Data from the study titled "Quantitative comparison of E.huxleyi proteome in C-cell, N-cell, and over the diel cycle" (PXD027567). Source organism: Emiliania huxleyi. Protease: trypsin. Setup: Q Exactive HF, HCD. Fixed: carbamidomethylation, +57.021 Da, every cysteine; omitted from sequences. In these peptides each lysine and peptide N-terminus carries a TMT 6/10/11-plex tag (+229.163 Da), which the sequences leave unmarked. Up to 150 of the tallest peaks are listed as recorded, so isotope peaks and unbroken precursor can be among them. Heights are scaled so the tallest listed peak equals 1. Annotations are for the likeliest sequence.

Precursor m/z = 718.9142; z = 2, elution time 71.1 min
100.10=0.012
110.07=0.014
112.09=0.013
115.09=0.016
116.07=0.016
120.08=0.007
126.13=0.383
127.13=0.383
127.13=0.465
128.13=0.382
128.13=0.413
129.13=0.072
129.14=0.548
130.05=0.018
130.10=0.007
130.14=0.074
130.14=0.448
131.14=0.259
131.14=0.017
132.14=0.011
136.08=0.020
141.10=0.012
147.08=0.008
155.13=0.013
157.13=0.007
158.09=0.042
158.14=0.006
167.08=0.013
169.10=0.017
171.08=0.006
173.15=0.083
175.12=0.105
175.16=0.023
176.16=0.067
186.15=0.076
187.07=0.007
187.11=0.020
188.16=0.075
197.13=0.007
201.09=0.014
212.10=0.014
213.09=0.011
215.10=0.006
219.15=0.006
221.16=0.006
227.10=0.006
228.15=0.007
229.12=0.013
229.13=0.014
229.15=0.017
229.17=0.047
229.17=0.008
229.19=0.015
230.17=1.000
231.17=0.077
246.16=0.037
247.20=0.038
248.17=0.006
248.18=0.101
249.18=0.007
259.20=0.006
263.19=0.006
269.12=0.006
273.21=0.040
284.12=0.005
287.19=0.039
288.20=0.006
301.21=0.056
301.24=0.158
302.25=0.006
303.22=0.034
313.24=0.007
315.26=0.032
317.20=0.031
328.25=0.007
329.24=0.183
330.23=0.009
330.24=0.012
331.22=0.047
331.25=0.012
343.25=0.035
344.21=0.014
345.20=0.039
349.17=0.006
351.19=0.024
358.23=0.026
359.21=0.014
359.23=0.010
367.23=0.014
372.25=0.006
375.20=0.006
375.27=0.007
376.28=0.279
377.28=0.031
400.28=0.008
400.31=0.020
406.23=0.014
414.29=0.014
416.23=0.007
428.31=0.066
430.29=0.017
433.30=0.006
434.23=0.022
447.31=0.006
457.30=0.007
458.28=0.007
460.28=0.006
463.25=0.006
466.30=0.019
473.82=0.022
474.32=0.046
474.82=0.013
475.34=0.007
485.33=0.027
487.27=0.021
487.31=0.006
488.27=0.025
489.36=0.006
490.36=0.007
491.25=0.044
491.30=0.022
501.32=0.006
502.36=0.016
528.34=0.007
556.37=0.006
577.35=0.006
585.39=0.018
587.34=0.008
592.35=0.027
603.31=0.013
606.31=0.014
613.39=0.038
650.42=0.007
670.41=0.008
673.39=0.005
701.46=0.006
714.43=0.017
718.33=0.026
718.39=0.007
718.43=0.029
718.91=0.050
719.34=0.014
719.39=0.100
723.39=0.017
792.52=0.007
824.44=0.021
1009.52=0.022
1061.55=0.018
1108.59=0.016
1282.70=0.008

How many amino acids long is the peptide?
Length: 9 residues.

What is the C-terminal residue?
Lysine (K)

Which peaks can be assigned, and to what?
y(1) at 376.28, y(2) at 491.30, y(3) at 592.35, y(4) at 723.39, y(5) at 824.44, y(7) at 1009.52, y(8) at 1108.59, b(1) at 329.24, b(2) at 428.31, b(3) at 485.33, b(4) at 613.39, b(5) at 714.43, b(8) at 1061.55, a(1) at 301.24, a(2) at 400.31, a(4) at 585.39, prec++ at 718.91, whole tag at 230.17, tag reporter at 126.13, tag reporter at 127.13, tag reporter at 127.13, tag reporter at 128.13, tag reporter at 128.13, tag reporter at 129.13, tag reporter at 129.14, tag reporter at 130.14, tag reporter at 130.14, tag reporter at 131.14, tag reporter at 131.14, tag reporter isotope at 132.14, whole tag isotope at 231.17, a(1) isotope at 302.25, b(1) isotope at 330.24, y(1) isotope at 377.28

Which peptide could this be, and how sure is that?
- VVGQTMTDK 99%

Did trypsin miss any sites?
Missed sites: 0.